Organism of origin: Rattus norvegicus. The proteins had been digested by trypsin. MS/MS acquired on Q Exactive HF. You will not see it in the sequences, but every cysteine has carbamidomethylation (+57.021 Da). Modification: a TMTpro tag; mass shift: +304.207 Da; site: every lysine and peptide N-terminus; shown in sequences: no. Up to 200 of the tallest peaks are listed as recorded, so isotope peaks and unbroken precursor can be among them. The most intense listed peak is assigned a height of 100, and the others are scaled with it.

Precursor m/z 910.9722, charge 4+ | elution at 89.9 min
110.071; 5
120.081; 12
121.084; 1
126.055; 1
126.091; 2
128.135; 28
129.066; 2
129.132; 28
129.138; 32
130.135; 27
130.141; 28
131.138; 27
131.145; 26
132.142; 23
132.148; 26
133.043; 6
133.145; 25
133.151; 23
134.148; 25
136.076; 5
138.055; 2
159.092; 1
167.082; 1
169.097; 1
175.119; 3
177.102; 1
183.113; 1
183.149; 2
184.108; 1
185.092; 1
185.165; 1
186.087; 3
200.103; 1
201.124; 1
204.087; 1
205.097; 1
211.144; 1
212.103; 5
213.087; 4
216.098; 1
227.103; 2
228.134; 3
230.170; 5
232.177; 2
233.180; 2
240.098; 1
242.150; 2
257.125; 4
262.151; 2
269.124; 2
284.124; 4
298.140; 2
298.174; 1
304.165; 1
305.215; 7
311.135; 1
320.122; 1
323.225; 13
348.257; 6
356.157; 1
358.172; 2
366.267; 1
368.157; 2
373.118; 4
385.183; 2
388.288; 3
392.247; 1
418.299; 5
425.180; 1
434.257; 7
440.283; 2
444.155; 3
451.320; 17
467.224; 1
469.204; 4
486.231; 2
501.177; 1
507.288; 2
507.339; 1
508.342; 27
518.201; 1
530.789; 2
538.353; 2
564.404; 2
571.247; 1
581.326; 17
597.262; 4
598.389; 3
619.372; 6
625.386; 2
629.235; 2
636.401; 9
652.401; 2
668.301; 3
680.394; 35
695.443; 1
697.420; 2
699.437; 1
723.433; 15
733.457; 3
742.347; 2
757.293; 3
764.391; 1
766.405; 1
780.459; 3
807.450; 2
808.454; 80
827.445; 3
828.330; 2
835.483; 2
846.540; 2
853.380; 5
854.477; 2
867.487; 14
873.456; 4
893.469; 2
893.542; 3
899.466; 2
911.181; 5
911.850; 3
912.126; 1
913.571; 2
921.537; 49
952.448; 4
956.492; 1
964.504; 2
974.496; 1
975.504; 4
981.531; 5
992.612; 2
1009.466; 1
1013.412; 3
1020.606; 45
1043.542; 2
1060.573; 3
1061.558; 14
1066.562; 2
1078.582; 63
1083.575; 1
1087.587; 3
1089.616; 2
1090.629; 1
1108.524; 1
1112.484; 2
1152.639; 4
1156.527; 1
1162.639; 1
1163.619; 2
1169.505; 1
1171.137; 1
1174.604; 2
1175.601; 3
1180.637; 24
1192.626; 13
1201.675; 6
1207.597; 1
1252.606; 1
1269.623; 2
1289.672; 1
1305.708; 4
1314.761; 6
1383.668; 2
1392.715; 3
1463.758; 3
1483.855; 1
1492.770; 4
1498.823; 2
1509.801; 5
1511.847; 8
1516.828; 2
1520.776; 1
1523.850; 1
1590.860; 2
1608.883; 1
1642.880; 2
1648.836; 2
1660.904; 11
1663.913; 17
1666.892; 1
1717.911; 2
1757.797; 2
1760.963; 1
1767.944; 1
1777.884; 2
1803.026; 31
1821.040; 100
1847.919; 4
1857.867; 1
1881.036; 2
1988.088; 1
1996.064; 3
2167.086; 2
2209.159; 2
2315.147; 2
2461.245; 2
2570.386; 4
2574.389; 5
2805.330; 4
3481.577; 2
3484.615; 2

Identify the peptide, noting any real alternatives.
{"EFVQLVCPDAGQQAGQVGFLNPNGSSQGK": "99%"}

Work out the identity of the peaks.
808.454 -> b4+, 1078.582 -> y8+, 921.537 -> b5+, 1020.606 -> b6+, 680.394 -> b3+, 129.138 -> reporter, 129.132 -> reporter, 130.141 -> reporter, 128.135 -> reporter, 130.135 -> reporter, 508.342 -> y2+, 131.138 -> reporter, 132.148 -> reporter, 131.145 -> reporter, 134.148 -> reporter, 133.145 -> reporter, 1180.637 -> b7+, 132.142 -> reporter, 133.151 -> reporter, 581.326 -> b2+, 451.320 -> y1+, 723.433 -> y4+, 867.487 -> y6+, 1061.558 -> y8-NH3+, 1192.626 -> y9+, 120.081 -> immonium F, 636.401 -> y3+, 305.215 -> whole tag, 434.257 -> b1+, 133.043 -> immonium C(cam), 619.372 -> y3-NH3+, 212.103 -> int. NP, 1509.801 -> y12+, 981.531 -> y7+, 284.124 -> int. PDA, 1152.639 -> a7+, 469.204 -> int. PDAGQ, 597.262 -> int. PDAGQQ, 1492.770 -> y12-NH3+, 257.125 -> int. QQ, 373.118 -> int. CPD, 1847.919 -> b14+, 213.087 -> int. PD, 1305.708 -> y10+, 1392.715 -> b9+, 1463.758 -> b10+, 228.134 -> int. VQ, 1175.601 -> y9-NH3+, 444.155 -> int. CPDA, 780.459 -> a4+, 186.087 -> int. GQ, 1060.573 -> y8-H2O+, 893.542 -> a5+, 385.183 -> int. AGQQ, 269.124 -> int. PNG, 652.401 -> a3+, 992.612 -> a6+, 964.504 -> y7-NH3+, 1648.836 -> b12+, 1163.619 -> b7-NH3+, 1590.860 -> y13-H2O+, 530.789 -> y8-H2O++, 129.066 -> int. AG, 2461.245 -> y22+, 242.150 -> int. QL, 356.157 -> int. PNGS, 304.165 -> int. VGF, 1520.776 -> b11+, 177.102 -> int. GF-CO, 216.098 -> int. SQ, 571.247 -> int. PNGSSQ, 121.084 -> immonium F iso1, 185.092 -> int. PD-CO, 205.097 -> int. GF, 184.108 -> int. NP-CO, 200.103 -> int. QA

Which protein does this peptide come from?
Nuclear factor 1 A-type (Nfia, P09414), residues 398 to 426; the same sequence is also encoded elsewhere (other genes: 1).

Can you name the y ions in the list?
y1, y2, y3, y4, y6, y7, y8, y9, y10, y12 and y22.

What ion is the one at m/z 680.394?
m/z: 680.394 | Ion: b3+ | Description: the first 3 residues (EFV), charge 1+

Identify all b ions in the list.
b1, b2, b3, b4, b5, b6, b7, b9, b10, b11, b12 and b14.